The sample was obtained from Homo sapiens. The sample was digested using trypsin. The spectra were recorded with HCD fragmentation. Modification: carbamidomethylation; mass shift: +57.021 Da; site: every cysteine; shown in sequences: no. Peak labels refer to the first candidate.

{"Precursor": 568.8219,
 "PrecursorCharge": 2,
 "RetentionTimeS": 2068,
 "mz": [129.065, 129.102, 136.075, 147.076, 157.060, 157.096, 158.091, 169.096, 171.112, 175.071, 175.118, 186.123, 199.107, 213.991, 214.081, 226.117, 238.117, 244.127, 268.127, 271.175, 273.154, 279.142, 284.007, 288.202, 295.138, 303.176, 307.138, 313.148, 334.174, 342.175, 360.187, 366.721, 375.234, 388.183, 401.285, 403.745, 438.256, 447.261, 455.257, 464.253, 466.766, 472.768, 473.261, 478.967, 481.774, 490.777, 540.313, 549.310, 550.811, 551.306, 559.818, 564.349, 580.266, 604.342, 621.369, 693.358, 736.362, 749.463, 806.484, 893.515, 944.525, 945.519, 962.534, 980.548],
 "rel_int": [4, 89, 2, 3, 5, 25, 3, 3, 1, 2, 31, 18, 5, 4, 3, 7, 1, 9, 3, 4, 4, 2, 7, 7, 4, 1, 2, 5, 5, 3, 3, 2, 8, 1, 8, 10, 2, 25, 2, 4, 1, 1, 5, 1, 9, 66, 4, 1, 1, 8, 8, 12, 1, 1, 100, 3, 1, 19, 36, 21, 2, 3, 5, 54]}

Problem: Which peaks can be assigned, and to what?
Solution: {"y1": 175.118, "y2": 288.202, "y3": 401.285, "y4": 564.349, "y5": 621.369, "y6": 749.463, "y6++": 375.234, "y7": 806.484, "y7++": 403.745, "y8": 893.515, "y8++": 447.261, "y9": 980.548, "y9++": 490.777, "y10++": 540.313, "b2": 157.096, "b3": 244.127, "b5": 388.183, "b8": 736.362, "b10": 962.534, "y1-NH3": 158.091, "y2-NH3": 271.175, "y5-NH3": 604.342, "y6-NH3++": 366.721, "y8-H2O++": 438.256, "b3-H2O": 226.117, "b4-H2O": 313.148, "b10-H2O": 944.525, "b10-H2O++": 472.768, "a2": 129.102, "a5": 360.187, "parent-H2O++": 559.818, "int(SS-CO)": 147.076, "int(SS-H2O)": 157.060, "int(SS)": 175.071, "int(GK)": 186.123, "int(SGK)": 273.154, "int(GYI)": 334.174, "imm Y": 136.075}

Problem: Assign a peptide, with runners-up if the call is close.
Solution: GVSSGKGYILR
Chance of being right: 0.99

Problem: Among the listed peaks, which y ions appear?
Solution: y1, y2, y3, y4, y5, y6, y7, y8, y9 and y10.

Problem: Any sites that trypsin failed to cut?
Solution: No cut occurred after K6, so the count is 1.

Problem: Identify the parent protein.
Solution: tRNA methyltransferase 10 homolog B (TRMT10B, Q6PF06), residues 302 to 312.

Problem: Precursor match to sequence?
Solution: Expected m/z 568.8248; deviation -5.0 ppm.